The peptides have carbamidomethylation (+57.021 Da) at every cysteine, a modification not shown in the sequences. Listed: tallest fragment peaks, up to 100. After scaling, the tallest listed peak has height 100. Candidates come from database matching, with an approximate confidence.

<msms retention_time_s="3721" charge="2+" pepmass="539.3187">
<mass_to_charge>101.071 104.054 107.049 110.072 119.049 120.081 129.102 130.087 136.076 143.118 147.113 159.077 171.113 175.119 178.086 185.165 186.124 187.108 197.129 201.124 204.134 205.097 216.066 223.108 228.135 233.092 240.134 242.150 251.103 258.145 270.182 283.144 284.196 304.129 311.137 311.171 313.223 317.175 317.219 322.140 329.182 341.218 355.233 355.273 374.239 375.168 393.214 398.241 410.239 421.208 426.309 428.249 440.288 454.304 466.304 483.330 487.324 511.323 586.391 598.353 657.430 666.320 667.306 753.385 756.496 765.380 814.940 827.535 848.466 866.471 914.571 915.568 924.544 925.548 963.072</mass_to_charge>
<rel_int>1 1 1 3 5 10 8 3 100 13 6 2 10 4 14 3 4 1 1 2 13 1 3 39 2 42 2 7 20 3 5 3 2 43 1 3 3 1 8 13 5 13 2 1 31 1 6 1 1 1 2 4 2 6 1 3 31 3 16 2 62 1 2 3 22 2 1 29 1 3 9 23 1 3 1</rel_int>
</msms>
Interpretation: YSAVAVIGLGK (prob. 0.99)
PTMs: none
Calculated mass: 1076.6230 Da
Error: -0.1 ppm
Share of listed intensity explained: 81%
Taxon: Drosophila melanogaster
Measured neutral mass: 1076.623 Da
Order taken from the database: none
Matched peaks: y1-H2O at 129.10; y1-NH3 at 130.09; imm. Y at 136.08; int. AV-CO at 143.12; y1 at 147.11; int. SA at 159.08; int. AV at 171.11; y2-H2O at 186.12; y2-NH3 at 187.11; y2 at 204.13; a2 at 223.11; int. GLG at 228.14; b2-H2O at 233.09; int. SAV-H2O at 240.13; int. AVA at 242.15; b2 at 251.10; int. SAV at 258.15; int. VAV at 270.18; int. AVI at 284.20; b3-H2O at 304.13; y3 at 317.22; b3 at 322.14; int. SAVA at 329.18; int. AVAV at 341.22; y4 at 374.24; a4 at 393.21; b4 at 421.21; y5 at 487.32; y6 at 586.39; y7 at 657.43; y8 at 756.50; y9 at 827.54; y10 at 914.57

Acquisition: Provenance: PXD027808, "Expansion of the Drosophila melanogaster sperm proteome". This one is from Drosophila melanogaster. Experimental condition: strain: w1118; material: sperm from seminal vesicles; time: 7 days old; medium: cornmeal medium. Protein digestion was performed with trypsin. The peptides were measured on Q Exactive.